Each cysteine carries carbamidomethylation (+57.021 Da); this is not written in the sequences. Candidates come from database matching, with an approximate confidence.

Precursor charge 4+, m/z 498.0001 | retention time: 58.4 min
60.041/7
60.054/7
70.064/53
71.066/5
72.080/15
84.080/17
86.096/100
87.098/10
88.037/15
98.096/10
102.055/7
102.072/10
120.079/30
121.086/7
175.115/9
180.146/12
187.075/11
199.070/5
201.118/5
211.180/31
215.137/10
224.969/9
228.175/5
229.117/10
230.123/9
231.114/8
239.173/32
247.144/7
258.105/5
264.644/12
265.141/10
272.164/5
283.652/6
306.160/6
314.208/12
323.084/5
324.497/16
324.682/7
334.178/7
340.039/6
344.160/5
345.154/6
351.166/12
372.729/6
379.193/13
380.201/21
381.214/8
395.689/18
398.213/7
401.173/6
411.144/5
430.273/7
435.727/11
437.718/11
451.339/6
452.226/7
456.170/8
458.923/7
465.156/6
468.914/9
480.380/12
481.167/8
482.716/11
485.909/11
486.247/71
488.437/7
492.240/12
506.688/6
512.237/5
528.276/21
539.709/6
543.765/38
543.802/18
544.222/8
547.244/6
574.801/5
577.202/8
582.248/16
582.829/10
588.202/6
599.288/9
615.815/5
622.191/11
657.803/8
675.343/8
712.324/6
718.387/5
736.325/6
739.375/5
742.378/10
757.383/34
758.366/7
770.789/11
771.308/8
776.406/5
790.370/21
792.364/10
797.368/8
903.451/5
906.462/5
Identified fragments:
70.064 immonium P
71.066 immonium P 13C
72.080 immonium V
86.096 immonium L/I
87.098 immonium L/I 13C
88.037 immonium D
102.055 immonium E
120.079 immonium F
264.644 b4^2
324.497 y8^3
395.689 b6^2
437.718 y7^2
452.226 b7^2
486.247 y8^2
528.276 b4
543.765 y9^2
675.343 b5
742.378 y6-NH3
790.370 b6
903.451 b7
Peptide call: LREEFDIDPDVDDVRR [fairly high]
Modifications: none
Precursor error: +5.7 ppm
Matched intensity: 39%
Species: Haloferax mediterranei
Measured neutral mass: 1987.971 Da
Stretches of unproven order: L1-E4, D10-R16

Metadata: Biological source: Haloferax mediterranei ATCC 33500. Sample details: strain: R-4 (ATCC 33500); material: membrane fraction (detergent micelles); genotype: wild type; treatment: anaerobic with 50 mM nitrate (denitrifying); time: 6 days anaerobic incubation; medium: 20% salt water with 0.5% yeast extract; extract: Triton X-100 solubilised membrane proteins; method: reversed-phase peptide LC, positive ESI QTOF, Auto MS/MS. enzyme=trypsin. The fragments were produced by CID.